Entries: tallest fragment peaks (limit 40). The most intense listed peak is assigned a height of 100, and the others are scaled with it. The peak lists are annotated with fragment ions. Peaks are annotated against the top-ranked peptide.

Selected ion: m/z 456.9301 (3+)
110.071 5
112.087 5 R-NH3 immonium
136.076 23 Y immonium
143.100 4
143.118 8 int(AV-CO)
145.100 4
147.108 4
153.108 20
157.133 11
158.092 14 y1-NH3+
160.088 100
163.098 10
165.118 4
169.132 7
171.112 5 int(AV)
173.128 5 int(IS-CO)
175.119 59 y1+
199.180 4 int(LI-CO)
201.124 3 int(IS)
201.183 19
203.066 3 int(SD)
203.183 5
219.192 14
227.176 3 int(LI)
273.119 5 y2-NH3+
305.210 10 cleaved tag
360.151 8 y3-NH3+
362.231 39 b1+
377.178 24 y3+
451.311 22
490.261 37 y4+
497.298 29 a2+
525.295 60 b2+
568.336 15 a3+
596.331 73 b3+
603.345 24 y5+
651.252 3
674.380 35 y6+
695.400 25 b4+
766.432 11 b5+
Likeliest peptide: (itraq8)-GYAVALISDR - 0.99
PTMs: an iTRAQ 8-plex tag on the N-terminus; Monoisotopic mass: 1367.7716 Da; Mass error: -2.3 ppm; Share of listed intensity explained: 69%; Backbone bonds with an ion: 8 of 9; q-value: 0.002; Measured neutral mass: 1367.768 Da; Order taken from the database: S8-D9

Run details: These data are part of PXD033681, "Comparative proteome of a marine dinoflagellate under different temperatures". Sample: Prorocentrum donghaiense. The study asks how temperature changes the proteome of the marine dinoflagellate Prorocentrum donghaiense. Cultures were acclimated semi-continuously at 19, 22, 25 and 28 °C, and two biological replicates per temperature were combined in one iTRAQ 8-plex set that was fractionated before LC-MS/MS. Enzymatic digestion was performed using trypsin. Run on Q Exactive, fragmented with HCD.